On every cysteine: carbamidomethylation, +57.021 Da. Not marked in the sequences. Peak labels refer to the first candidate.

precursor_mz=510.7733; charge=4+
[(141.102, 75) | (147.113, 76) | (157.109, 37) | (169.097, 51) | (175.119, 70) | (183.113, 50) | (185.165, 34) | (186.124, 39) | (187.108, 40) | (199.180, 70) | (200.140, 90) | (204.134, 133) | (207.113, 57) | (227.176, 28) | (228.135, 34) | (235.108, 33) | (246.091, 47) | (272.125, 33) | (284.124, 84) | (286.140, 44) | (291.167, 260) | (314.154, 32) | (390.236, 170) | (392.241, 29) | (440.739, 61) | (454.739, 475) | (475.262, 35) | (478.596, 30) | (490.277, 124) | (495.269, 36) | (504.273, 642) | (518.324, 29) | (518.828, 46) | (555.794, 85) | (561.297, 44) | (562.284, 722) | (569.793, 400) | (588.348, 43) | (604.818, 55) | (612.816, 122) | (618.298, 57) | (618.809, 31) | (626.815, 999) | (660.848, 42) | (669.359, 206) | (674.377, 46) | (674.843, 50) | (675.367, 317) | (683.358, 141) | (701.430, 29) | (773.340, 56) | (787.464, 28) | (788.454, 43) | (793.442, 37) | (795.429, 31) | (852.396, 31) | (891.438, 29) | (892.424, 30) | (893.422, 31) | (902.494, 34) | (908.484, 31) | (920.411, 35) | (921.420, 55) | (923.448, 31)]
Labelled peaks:
y1 +K 147.113
y2 +G 204.134
y3 +S 291.167
y4 +V 390.236
y6 +GD 562.284
y7 +I 675.367
y8 +L 788.454
y9 +N 902.494
y13(2+) 674.843
b8(2+) 454.739
b9(2+) +V 504.273
b10(2+) +M 569.793
b11(2+) +N 626.815
b12(2+) +L 683.358
y2-H2O 186.124
y2-NH3 187.108
b8-NH3 891.438
b9-H2O(2+) 495.269
b11-NH3(2+) 618.298
int. LI-CO 199.180
int. NL-CO 200.140
int. LI 227.176
int. NL 228.135
int. MN 246.091
int. GDV 272.125
int. IGD 286.140
Sequences that fit:
#1 RPRPNASEVMNLIGDVSGK (firm)
Modifications: none
Error: +2.9 ppm
Share of listed intensity explained: 72%
Bonds covered: 11 of 18
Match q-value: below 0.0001
Protein match: Ribose-phosphate pyrophosphokinase (prs, Q1D294)
Residues: 198-216
Organism: Myxococcus xanthus
Residues the ladder does not order: R1-A6, S7-E8, G14-D15

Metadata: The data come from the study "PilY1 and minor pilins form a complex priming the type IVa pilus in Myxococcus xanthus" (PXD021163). The sample was obtained from Myxococcus xanthus DK 1622. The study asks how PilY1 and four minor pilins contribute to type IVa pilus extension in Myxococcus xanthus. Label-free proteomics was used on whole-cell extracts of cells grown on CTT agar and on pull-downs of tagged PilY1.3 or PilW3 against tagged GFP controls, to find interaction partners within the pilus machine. The sample: strain: DK1622 derivative. The proteins underwent trypsin digestion. The experiment used Q Exactive as its mass spectrometer.